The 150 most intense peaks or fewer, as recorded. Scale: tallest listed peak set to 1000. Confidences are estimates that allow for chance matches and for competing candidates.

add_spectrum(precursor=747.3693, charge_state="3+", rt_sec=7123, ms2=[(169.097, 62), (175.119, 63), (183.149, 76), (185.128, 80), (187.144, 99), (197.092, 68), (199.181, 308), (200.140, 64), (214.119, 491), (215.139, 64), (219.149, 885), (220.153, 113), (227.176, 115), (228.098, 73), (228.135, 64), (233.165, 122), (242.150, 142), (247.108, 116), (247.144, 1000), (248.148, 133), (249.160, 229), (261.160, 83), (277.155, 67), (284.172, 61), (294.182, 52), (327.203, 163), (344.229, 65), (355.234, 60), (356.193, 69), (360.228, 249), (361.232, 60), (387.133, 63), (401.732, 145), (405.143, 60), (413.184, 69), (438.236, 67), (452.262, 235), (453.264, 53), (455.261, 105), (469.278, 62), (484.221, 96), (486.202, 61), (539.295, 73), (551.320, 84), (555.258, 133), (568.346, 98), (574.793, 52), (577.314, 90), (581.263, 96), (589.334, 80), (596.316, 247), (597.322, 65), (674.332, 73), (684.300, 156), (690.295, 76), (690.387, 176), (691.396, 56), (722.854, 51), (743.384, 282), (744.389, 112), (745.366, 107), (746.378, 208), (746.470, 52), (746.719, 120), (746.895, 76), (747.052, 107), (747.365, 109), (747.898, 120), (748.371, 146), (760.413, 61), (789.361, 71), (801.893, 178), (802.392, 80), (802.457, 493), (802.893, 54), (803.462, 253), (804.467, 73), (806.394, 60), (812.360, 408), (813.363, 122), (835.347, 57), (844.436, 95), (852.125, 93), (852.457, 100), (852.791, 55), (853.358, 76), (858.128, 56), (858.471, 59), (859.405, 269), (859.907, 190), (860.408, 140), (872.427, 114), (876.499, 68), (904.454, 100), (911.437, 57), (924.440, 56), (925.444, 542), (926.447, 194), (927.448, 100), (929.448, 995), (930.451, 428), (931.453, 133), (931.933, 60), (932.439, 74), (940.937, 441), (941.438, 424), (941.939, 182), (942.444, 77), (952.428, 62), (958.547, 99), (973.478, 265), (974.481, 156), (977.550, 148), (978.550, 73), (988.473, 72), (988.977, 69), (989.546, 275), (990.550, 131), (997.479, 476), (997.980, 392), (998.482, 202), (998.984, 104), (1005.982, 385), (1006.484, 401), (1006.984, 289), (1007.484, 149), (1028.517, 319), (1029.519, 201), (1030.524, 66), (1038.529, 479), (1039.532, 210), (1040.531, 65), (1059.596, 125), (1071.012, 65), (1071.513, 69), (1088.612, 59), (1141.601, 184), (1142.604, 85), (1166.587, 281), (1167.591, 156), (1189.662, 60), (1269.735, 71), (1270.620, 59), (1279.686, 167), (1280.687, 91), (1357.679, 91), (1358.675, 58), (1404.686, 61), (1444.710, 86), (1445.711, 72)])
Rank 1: VFLYDGTSSELVGEFGSPAHK (0.99)
PTMs: none
Elemental formula: C102H150N24O33
Calculated monoisotopic mass: 2239.0797 Da
Backbone bonds with an ion: 16 of 20
Neutral mass: 2239.086 Da
Order not shown by the fragments: G6-T7, S9-E10, P18-A19, H20-K21
Peaks accounted for: 169.097 is int PA, 219.149 is a2, 220.153 is a2 13C, 233.165 is int FL-CO, 247.144 is b2, 248.148 is b2 13C, 249.160 is int LY-CO, 261.160 is int FL, 277.155 is int LY, 284.172 is y2, 360.228 is b3, 361.232 is b3 13C, 452.262 is y4, 453.264 is y4 13C, 539.295 is y5, 596.316 is y6, 597.322 is y6 13C, 722.854 is y14^2, 743.384 is y7, 744.389 is y7 13C, 747.365 is p^3, 801.893 is y16^2, 802.392 is y16^2 13C, 802.893 is y16^2 13C2, 859.405 is y17^2, 859.907 is y17^2 13C, 860.408 is y17^2 13C2, 872.427 is y8, 911.437 is y9-H2O, 929.448 is y9, 930.451 is y9 13C, 931.453 is y9 13C2, 931.933 is y18-H2O^2, 932.439 is y18-H2O^2 13C, 940.937 is y18^2, 941.438 is y18^2 13C, 941.939 is y18^2 13C2, 942.444 is y18^2 13C3, 988.473 is y19-H2O^2, 988.977 is y19-H2O^2 13C, 997.479 is y19^2, 997.980 is y19^2 13C, 998.482 is y19^2 13C2, 998.984 is y19^2 13C3, 1028.517 is y10, 1029.519 is y10 13C, 1030.524 is y10 13C2, 1071.012 is y20^2, 1071.513 is y20^2 13C, 1141.601 is y11, 1142.604 is y11 13C, 1357.679 is y13, 1358.675 is y13 13C, 1444.710 is y14, 1445.711 is y14 13C

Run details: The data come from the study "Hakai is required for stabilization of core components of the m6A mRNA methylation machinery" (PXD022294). The sample was obtained from Drosophila melanogaster. Enzyme: trypsin. The peptide ions were fragmented by HCD; the mass spectrometer was Q Exactive Plus.